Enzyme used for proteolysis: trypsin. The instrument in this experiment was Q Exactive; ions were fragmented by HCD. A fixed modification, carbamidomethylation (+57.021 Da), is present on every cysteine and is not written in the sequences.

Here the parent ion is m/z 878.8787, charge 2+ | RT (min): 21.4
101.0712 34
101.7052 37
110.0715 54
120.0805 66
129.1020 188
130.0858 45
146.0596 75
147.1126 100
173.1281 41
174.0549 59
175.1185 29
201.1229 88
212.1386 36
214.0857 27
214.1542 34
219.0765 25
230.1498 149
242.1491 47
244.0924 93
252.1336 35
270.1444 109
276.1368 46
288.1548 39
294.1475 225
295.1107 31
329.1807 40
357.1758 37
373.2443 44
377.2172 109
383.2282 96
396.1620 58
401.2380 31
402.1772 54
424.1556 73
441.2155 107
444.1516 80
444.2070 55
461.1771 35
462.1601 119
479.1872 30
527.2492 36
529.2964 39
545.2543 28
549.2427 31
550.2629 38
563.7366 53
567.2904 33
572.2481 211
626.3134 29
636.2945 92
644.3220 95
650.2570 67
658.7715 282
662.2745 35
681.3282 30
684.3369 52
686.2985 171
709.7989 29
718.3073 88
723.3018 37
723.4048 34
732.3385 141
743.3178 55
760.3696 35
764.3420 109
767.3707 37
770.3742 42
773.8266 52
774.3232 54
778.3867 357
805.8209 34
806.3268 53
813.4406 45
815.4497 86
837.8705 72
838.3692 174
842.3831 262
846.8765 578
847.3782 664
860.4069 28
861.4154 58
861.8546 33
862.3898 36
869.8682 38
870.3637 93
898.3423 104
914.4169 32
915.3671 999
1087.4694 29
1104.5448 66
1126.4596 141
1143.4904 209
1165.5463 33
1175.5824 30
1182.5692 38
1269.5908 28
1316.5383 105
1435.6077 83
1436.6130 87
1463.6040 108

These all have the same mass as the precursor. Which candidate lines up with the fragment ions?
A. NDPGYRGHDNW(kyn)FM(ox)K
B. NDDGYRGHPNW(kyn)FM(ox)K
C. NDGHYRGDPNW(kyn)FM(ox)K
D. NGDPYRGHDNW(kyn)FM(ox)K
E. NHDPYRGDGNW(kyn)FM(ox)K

C = NDGHYRGDPNW(kyn)FM(ox)K.

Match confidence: very likely
Assignments: Imm-H at 110.0715, Imm-F at 120.0805, y1-H2O at 129.1020, y1-NH3 at 130.0858, y1 at 147.1126, y2-CH4SO at 230.1498, y2-H2O at 276.1368, y2 at 294.1475, y3-CH4SO at 377.2172, a4 at 396.1620, int(PNW(kyn)) at 402.1772, b4 at 424.1556, y3 at 441.2155, int(PNW(kyn)F) at 549.2427, b10++ at 563.7366, y4-CH4SO at 567.2904, b11-NH3++ at 650.2570, b11++ at 658.7715, y5-CH4SO at 681.3282, b12-H2O++ at 723.3018, y12-CH4SO++ at 732.3385, b6 at 743.3178, y12++ at 764.3420, y6-CH4SO at 778.3867, b13++ at 805.8209, b13++ isotope at 806.3268, y6 at 842.3831, precursor-CH4SO++ at 846.8765, precursor-CH4SO++ isotope at 847.3782, precursor-H2O++ at 869.8682, precursor-NH3++ at 870.3637, b8-NH3 at 898.3423, b8 at 915.3671, b10 at 1126.4596, y10-CH4SO at 1269.5908, b11 at 1316.5383, a12 at 1435.6077, a12 isotope at 1436.6130, b12 at 1463.6040